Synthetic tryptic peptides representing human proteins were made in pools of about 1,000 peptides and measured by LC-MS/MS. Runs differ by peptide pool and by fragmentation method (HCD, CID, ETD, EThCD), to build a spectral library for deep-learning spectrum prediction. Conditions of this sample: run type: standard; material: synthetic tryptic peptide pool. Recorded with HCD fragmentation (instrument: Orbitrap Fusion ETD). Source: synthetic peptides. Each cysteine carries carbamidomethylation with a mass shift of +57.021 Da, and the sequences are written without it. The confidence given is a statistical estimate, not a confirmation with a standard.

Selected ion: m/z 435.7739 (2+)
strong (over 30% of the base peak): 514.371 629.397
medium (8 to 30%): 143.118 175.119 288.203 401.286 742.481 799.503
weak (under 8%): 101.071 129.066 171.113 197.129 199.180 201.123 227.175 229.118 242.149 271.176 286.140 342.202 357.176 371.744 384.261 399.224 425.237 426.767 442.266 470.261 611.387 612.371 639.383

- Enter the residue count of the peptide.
  Length: 8 residues.

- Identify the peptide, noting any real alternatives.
  AGIDLILR (near certain, 99%)

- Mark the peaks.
  101.071 a2, 129.066 b2, 143.118 int GI-CO, 171.113 int GI, 175.119 y1, 199.180 int LI-CO, 201.123 int ID-CO, 227.175 int LI, 229.118 int ID, 242.149 b3, 271.176 y2-NH3, 286.140 int GID, 288.203 y2, 342.202 int IDL, 357.176 b4, 371.744 y6++, 384.261 y3-NH3, 399.224 int GIDL, 401.286 y3, 426.767 precursor-H2O++, 442.266 a5, 470.261 b5, 514.371 y4, 611.387 y5-H2O, 612.371 y5-NH3, 629.397 y5, 742.481 y6, 799.503 y7

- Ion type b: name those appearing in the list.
  b2, b3, b4 and b5.

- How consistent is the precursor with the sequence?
  The error is -0.2 ppm relative to the theoretical m/z of 435.7740.

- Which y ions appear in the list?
  y1, y2, y3, y4, y5, y6 and y7.